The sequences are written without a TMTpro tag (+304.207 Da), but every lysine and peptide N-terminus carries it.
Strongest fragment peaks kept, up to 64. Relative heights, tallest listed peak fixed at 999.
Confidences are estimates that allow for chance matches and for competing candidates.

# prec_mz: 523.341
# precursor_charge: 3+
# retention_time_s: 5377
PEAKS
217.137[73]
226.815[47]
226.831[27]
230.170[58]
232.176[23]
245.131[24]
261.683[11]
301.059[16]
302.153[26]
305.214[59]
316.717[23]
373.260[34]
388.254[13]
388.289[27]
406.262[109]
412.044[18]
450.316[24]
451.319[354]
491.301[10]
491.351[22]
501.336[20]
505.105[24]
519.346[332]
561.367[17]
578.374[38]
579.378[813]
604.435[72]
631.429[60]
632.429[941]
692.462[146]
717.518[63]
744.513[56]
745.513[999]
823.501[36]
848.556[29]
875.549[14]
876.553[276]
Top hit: TLLLMLGAK - very high, 99%
Molecular formula: C60[13C]14H132N12[15N]4O17S; Intensity explained: 90%; Cleavages seen: 8 of 8; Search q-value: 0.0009; Organism: Bdellovibrio bacteriovorus; Neutral mass: 1567.001 Da
Ion assignments: y(1) at 451.319; y(2)++ at 261.683; y(3) at 579.378; y(4) at 692.462; y(5) at 823.501; y(8)+++ at 388.254; b(1) at 406.262; b(2) at 519.346; b(3) at 632.429; b(4) at 745.513; b(5) at 876.553; y(3)-H2O at 561.367; b(2)-H2O at 501.336; a(2) at 491.351; a(3) at 604.435; a(4) at 717.518; a(5) at 848.556; int(LM-CO) at 217.137; int(LM) at 245.131; int(MLG) at 302.153; intact tag at 305.214

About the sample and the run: The sample was sourced from Bdellovibrio bacteriovorus HD100. Protein digestion was performed with trypsin. Analysis was carried out on Orbitrap Fusion Lumos.